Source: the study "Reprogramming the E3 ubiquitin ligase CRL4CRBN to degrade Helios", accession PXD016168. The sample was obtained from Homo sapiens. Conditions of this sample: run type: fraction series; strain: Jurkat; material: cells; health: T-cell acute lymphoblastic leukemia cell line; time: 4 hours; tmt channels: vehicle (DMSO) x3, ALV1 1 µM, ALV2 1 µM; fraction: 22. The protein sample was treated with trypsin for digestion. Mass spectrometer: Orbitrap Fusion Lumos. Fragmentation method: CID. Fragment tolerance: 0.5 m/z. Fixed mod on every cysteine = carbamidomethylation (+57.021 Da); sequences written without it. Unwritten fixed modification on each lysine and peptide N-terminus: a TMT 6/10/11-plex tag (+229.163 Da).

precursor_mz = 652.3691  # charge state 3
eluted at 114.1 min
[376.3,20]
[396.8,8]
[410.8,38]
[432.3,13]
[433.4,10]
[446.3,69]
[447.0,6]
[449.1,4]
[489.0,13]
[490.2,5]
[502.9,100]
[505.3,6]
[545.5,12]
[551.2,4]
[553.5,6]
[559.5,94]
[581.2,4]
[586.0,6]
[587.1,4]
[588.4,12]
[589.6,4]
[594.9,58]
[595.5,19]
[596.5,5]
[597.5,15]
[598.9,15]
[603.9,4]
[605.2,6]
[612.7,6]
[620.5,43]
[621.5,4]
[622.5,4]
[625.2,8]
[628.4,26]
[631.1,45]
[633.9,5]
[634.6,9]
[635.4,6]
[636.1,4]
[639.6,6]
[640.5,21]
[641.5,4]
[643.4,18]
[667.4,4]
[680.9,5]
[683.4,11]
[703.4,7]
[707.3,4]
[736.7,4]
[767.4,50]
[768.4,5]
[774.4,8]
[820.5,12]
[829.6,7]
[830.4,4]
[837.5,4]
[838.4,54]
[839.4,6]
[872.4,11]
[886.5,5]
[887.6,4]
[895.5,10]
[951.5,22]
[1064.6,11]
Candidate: VLLGAHALLAN(+0.98)GSVM(+15.99)SR - 0.85
Modifications: deamidation on N11 and oxidation on M15
Calculated monoisotopic mass: 1954.0873 Da
Error: -0.9 ppm
Explained intensity: 55%
Backbone bonds with an ion: 8 of 16
Organism: Homo sapiens
Precursor neutral mass: 1954.085 Da
Stretches of unproven order: V1-A5, N11-G12, S13-V14, M15-R17
Peaks accounted for:
767.4 y(7)
838.4 y(8)
951.5 y(9)
1064.6 y(10)
683.4 b(5)
820.5 b(6)
446.3 b(7)++
502.9 b(8)++
559.5 b(9)++
594.9 b(10)++
680.9 b(12)++
774.4 b(14)++
643.4 b(11)-H2O++
410.8 b(6)++ or y(8)-H2O++
768.4 y(7) M+1
839.4 y(8) M+1